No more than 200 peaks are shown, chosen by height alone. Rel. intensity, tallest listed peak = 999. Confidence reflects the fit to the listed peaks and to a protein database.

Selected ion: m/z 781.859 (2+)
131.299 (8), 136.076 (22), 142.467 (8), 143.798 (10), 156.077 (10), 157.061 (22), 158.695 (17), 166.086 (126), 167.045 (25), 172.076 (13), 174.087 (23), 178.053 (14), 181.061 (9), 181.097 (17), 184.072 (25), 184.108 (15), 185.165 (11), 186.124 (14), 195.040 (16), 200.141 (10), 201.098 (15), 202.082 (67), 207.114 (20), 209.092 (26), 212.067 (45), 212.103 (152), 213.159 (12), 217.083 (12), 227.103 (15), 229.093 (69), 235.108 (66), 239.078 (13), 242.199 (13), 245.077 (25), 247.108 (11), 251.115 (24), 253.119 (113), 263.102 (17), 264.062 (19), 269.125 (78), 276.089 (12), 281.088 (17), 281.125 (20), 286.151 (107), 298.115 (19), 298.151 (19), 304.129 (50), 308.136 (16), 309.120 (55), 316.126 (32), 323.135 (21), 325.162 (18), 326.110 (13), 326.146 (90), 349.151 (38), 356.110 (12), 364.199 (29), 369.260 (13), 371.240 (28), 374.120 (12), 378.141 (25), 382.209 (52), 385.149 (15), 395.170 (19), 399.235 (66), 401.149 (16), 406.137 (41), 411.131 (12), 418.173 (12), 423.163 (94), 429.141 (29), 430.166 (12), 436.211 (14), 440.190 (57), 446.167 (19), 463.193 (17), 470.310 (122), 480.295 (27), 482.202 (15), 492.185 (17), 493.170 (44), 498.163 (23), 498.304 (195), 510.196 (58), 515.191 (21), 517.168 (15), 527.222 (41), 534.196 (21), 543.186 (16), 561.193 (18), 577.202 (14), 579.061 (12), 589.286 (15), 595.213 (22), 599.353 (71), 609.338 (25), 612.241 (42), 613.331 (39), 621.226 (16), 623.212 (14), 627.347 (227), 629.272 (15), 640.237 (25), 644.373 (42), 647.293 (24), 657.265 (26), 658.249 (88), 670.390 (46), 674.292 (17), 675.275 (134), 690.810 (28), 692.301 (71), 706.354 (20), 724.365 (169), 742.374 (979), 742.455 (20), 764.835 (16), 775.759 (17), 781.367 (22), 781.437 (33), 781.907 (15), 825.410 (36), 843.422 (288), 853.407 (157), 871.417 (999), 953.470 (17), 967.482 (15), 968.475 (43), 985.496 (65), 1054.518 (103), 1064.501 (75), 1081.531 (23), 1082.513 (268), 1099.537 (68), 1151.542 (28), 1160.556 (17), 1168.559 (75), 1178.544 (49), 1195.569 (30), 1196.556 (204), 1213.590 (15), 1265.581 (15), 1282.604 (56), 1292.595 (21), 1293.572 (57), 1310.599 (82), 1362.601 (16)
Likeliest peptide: ERLVEDEPNNNSF
Certainty: firm, 99%
Calculated mass: 1561.7009 Da | Share of listed intensity explained: 74% | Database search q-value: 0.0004 | Organism: Caenorhabditis elegans
Marked peaks:
  166.086 y1
  253.119 y2
  692.301 y6
  286.151 b2
  399.235 b3
  498.304 b4
  627.347 b5
  742.374 b6
  871.417 b7
  436.211 b7²⁺
  968.475 b8
  1082.513 b9
  1196.556 b10
  1310.599 b11
  235.108 y2-H2O
  349.151 y3-H2O
  463.193 y4-H2O
  674.292 y6-H2O
  675.275 y6-NH3
  269.125 b2-NH3
  382.209 b3-NH3
  480.295 b4-H2O
  609.338 b5-H2O
  724.365 b6-H2O
  853.407 b7-H2O
  1064.501 b9-H2O
  1178.544 b10-H2O
  1292.595 b11-H2O
  1293.572 b11-NH3
  647.293 b11-NH3²⁺
  690.810 b12-NH3²⁺
  371.240 a3
  470.310 a4
  599.353 a5
  843.422 a7
  1054.518 a9
  1168.559 a10
  1282.604 a11
  174.087 int(NS-CO)
  184.072 int(NS-H2O)
  184.108 int(PN-CO)
  185.165 int(LV-CO)
  201.098 int(NN-CO)
  202.082 int(NS)
  209.092 int(EP-H2O)
  212.103 int(PN)
  213.159 int(LV)
  217.083 int(ED-CO)
  227.103 int(EP)
  229.093 int(NN)
  245.077 int(ED)
  298.115 int(NNS-H2O)
  316.126 int(NNS)
  326.146 int(PNN)
  356.110 int(EDE-H2O)
  369.260 int(RLV)
  374.120 int(EDE)
  430.166 int(NNNS)
  440.190 int(PNNN)
  527.222 int(PNNNS)

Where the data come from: The sample analysed here came from Caenorhabditis elegans. Conditions of this sample: strain: syp-4::ha(ie29); gfp::cosa-1(meIs8); genotype: HA-tagged SYP-4, GFP-tagged COSA-1; material: meiotic nuclei from germline; time: young adult (48 hours after L1); medium: peptone-enriched nematode growth medium with E. coli OP50; treatment: bait: anti-HA antibody (SYP-4::HA); extract: anti-HA immunoprecipitation, in-gel digestion. Enzyme: chymotrypsin.